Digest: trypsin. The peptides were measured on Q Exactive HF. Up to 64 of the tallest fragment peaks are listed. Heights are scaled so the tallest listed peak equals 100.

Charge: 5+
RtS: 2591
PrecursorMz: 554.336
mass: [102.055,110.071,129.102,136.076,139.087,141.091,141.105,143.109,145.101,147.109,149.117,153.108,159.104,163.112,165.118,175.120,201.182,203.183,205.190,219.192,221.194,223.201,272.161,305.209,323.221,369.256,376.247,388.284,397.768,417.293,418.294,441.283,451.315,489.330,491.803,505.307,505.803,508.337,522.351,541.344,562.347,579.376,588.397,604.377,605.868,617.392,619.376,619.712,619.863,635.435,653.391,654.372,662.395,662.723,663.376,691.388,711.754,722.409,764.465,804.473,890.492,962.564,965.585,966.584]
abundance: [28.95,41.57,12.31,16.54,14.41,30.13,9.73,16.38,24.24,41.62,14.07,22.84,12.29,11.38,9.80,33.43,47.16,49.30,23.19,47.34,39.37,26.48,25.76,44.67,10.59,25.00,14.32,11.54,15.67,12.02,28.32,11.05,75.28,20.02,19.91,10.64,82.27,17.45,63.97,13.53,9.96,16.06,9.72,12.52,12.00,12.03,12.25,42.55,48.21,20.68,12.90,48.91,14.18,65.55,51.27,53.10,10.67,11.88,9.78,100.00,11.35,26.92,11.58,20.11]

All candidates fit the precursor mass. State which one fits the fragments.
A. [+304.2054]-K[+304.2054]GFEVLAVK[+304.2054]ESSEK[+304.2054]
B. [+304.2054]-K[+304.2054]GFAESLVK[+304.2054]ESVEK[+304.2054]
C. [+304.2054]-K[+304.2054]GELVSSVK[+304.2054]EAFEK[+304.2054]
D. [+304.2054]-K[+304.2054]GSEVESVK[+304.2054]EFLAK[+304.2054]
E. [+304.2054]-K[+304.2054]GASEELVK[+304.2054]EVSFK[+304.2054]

Candidate D: [+304.2054]-K[+304.2054]GSEVESVK[+304.2054]EFLAK[+304.2054]. Tally of matched b and y ions: 3 for A, 3 for B, 3 for C, 12 for D and 4 for E.

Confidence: 0.99
Fragment annotation:
451.315 → y1
522.351 → y2
635.435 → y3
369.256 → b1^2+
397.768 → b2^2+
441.283 → b3^2+
505.803 → b4^2+
619.863 → b6^2+
663.376 → b7^2+
619.712 → b9^3+
662.723 → b10^3+
711.754 → b11^3+
654.372 → b7-H2O^2+
102.055 → immonium E
305.209 → whole tag